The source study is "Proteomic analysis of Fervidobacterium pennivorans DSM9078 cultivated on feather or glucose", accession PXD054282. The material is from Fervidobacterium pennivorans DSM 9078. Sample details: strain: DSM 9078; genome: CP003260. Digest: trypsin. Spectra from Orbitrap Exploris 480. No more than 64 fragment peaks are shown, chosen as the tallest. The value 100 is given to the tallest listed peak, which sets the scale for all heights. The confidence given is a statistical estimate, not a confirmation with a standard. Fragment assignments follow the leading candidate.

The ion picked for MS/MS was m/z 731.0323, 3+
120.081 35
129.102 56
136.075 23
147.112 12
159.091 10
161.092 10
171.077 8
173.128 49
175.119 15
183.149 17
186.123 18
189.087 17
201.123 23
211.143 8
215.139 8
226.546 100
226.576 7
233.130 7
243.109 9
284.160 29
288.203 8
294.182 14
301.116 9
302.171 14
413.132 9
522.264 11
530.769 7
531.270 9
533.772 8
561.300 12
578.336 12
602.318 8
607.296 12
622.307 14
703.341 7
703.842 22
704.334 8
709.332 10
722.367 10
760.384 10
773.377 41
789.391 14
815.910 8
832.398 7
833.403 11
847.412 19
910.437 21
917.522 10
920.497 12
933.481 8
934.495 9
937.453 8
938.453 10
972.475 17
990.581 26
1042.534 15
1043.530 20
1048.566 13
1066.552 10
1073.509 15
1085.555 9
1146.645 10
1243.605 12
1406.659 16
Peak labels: 147.112: y1 +K, 294.182: y2 +F, 1066.552: y9, 533.772: y9++, 602.318: y10++ +H, 789.391: y13++ +PYN, 201.123: b2 +SL, 129.102: y1-H2O, 1048.566: y9-H2O, 1043.530: y18-H2O++, 173.128: a2, 302.171: a3, 301.116: internal EGN, 120.081: imm(F), 136.075: imm(Y), 159.091: imm(W)
Suggested sequence: SLEGNIPYNHGTSDIWLFK (0.80)
Precursor neutral mass: 2190.075 Da